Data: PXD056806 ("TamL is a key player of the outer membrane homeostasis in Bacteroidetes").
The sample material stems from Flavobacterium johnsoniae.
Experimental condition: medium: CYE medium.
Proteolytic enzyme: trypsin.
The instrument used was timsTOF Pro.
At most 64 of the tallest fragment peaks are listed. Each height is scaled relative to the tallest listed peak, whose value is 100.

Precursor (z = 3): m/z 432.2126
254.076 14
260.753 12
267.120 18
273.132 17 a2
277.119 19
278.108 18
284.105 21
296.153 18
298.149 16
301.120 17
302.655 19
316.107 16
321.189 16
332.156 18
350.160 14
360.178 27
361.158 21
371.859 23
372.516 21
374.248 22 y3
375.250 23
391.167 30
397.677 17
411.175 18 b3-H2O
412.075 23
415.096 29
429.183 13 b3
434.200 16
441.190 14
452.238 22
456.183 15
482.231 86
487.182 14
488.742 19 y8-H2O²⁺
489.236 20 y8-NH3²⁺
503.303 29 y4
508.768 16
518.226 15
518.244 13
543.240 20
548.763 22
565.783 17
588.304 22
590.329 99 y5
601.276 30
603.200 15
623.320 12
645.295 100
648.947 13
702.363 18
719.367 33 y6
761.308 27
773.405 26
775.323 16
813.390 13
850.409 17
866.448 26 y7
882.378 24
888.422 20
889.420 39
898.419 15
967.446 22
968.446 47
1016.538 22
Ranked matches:
1. YHQFESEKAR | 0.80
2. YNKDKYSGYR picked at isotope +1 | 0.10
3. something else | 0.10